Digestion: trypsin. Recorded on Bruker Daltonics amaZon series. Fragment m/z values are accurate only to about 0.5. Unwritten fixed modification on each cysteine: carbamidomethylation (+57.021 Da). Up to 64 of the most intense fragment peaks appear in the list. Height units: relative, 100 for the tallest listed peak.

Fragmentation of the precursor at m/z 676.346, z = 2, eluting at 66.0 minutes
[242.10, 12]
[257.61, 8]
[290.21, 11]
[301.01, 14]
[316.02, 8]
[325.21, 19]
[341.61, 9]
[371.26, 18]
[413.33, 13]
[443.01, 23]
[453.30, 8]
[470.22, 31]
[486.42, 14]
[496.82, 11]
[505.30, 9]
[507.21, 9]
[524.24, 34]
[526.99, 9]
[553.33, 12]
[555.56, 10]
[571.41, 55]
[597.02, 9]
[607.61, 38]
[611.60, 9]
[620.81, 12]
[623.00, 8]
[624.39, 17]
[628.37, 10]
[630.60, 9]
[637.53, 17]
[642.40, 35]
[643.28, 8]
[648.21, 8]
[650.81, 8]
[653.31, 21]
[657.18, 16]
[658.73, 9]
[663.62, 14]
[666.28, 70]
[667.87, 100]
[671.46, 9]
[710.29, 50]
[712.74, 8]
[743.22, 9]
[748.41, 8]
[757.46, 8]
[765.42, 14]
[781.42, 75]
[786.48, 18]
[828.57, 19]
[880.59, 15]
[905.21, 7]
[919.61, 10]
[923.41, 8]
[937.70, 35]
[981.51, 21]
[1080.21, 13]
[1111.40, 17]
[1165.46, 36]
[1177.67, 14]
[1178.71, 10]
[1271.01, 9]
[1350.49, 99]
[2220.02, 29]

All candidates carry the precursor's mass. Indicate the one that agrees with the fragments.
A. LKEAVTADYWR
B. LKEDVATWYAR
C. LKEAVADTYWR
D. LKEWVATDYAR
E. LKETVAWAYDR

Answer: E, LKETVAWAYDR.

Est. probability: 99%
Annotated peaks: 242.10 -> b2, 290.21 -> y2, 371.26 -> b3, 453.30 -> y3, 507.21 -> y4-NH3, 524.24 -> y4, 553.33 -> b5-H2O, 571.41 -> b5, 624.39 -> b6-H2O, 642.40 -> b6, 643.28 -> b6 iso1, 710.29 -> y5, 781.42 -> y6, 828.57 -> b7, 880.59 -> y7, 981.51 -> y8, 1177.67 -> b10, 1178.71 -> b10 iso1